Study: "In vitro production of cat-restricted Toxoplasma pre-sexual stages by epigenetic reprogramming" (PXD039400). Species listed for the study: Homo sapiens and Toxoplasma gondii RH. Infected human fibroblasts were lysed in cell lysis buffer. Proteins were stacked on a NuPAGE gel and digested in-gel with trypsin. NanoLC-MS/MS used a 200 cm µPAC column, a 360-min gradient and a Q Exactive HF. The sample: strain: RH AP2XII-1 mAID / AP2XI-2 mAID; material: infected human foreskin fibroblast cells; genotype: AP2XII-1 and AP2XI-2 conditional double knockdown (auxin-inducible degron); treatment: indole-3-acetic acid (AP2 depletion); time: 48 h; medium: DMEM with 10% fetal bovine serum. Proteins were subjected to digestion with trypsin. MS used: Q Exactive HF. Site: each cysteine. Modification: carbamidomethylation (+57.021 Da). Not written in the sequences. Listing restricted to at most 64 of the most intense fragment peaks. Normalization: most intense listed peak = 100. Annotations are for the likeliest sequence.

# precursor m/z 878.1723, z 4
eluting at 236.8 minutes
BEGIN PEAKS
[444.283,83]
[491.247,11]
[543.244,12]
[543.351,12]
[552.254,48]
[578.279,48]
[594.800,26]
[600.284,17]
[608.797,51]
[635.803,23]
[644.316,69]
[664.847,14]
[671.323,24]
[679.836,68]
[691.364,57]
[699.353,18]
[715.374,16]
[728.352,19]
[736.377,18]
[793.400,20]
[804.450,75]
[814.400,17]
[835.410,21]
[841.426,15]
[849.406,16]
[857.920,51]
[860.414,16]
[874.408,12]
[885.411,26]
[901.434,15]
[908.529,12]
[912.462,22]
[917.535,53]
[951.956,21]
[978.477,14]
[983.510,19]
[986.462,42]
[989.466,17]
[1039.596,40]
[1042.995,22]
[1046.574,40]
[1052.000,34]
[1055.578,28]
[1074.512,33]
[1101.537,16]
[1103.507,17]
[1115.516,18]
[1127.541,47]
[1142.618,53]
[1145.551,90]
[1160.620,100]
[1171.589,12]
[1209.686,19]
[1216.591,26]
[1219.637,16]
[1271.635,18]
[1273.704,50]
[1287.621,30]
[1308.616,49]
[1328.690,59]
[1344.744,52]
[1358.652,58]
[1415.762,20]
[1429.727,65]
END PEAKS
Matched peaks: {"444.283": "y4", "543.351": "y5 +V", "908.529": "y8 +EVH", "1055.578": "y9 +F", "1142.618": "y10 +S", "1328.690": "y12 +GE", "664.847": "y12++", "1429.727": "y13 +T", "715.374": "y13++", "901.434": "y16++ +DQE", "951.956": "y17++ +T", "1052.000": "y19++ +EA", "1101.537": "y20++ +V", "814.400": "b8", "1074.512": "b10 +PY", "1145.551": "b11 +A", "1308.616": "b12 +Y", "835.410": "y15-NH3++", "978.477": "y18-H2O++", "1042.995": "y19-H2O++", "1127.541": "b11-H2O"}
Peptide call: GTLLGQEDPYAYVEATDQETGESFEVHVPLSK [90%]
Elemental formula: C155H233N37O56
Calculated mass: 3508.6522 Da
Bond coverage: 14 of 31
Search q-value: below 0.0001
Residues the ladder does not order: G1-D8, P9-Y10, E14-A15, D17-E19, G21-E22, E25-H27, P29-K32